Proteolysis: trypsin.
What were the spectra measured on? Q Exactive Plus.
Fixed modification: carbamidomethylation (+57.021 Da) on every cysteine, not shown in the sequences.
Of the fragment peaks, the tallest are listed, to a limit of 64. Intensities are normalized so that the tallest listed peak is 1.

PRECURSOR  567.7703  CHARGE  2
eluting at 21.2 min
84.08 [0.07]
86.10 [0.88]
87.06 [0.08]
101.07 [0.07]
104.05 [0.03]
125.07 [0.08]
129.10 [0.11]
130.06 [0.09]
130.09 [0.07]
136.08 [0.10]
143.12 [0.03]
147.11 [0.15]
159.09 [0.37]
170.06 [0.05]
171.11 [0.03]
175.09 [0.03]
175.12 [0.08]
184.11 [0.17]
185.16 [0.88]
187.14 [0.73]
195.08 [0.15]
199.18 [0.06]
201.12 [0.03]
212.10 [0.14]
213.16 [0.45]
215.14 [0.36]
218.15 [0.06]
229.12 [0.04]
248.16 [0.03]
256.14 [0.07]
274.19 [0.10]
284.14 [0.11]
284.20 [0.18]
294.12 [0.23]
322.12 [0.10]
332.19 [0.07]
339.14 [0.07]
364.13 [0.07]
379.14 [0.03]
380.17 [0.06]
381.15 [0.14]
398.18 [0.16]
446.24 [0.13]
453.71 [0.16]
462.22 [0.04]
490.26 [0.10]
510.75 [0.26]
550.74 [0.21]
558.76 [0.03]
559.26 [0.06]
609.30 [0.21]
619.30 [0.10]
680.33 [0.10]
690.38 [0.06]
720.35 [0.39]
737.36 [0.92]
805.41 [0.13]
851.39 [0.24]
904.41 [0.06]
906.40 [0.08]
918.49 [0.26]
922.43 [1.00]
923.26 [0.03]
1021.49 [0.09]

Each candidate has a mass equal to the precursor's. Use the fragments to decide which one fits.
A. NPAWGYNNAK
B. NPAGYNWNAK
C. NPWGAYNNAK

NPWGAYNNAK, listed as C. Matches (b and y ions) = 8 for A, 6 for B and 11 for C.

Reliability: 0.99
Assigned peaks: 147.11 y1 +K | 218.15 y2 +A | 332.19 y3 +N | 446.24 y4 +N | 609.30 y5 +Y | 680.33 y6 +A | 737.36 y7 +G | 462.22 y8^2 +W | 510.75 y9^2 +P | 212.10 b2 +NP | 398.18 b3 +W | 129.10 y1-18 | 130.09 y1-17 | 201.12 y2-17 | 453.71 y8-17^2 | 195.08 b2-17 | 380.17 b3-18 | 381.15 b3-17 | 87.06 a1 | 184.11 a2 | 558.76 p-18^2 | 84.08 Imm-K-17 | 136.08 Imm-Y | 159.09 Imm-W
Likely also present: IVAMTESEVR, 2+, precursor 567.80. Ions: 175.12 y1 | 213.16 b2 | 274.19 y2 | 284.20 b3 | 490.26 y4 | 619.30 y5 | 720.35 y6 | 851.39 y7 | 922.43 y8